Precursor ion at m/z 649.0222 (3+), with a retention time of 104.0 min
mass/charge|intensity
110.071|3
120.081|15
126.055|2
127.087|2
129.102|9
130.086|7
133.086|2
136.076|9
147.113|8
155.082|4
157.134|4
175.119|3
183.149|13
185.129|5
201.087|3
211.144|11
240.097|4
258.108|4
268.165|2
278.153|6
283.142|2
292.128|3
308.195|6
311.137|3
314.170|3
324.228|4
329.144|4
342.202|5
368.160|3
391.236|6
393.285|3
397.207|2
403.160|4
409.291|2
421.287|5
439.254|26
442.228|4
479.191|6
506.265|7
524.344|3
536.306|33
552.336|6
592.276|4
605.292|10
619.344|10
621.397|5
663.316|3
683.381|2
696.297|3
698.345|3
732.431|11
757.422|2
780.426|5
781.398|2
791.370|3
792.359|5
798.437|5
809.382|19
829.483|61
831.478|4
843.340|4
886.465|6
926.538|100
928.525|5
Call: LAEQYFGPLPPLIDIMK
Match probability: 0.99
PTMs: none
Molecular formula: C93H145N19O24S
Monoisotopic mass: 1944.0431 Da
Matched intensity: 83%
Bond coverage: 13 of 16
Organism: Apis mellifera
Neutral mass: 1944.045 Da
Matched peaks: y1 147.113 | y2 278.153 | y3 391.236 | y4 506.265 | y5 619.344 | y6 732.431 | y7 829.483 | y8 926.538 | b2 185.129 | b3 314.170 | b4 442.228 | b5 605.292 | b7 809.382 | y1-18 129.102 | y1-17 130.086 | b7-18 791.370 | b7-17 792.359 | a2 157.134 | int GP-28 127.087 | int GP 155.082 | int PL-28 183.149 | int AE 201.087 | int PL 211.144 | int EQ-18 240.097 | int EQ 258.108 | int GPL 268.165 | int YF-28 283.142 | int QY 292.128 | int PLP 308.195 | int YF 311.137 | int PLI 324.228 | int AEQ 329.144 | int LID 342.202 | int YFG 368.160 | int PLID 439.254 | int PPLID 536.306 | int PLIDI 552.336 | int PLIDIM 683.381 | imm. F 120.081 | imm. Y 136.076

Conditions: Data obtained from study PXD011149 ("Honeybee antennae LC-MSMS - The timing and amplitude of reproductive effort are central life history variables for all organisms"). In terms of species, the sample is from Apis mellifera. The peptides result from digestion with trypsin. What were the spectra measured on? Q Exactive.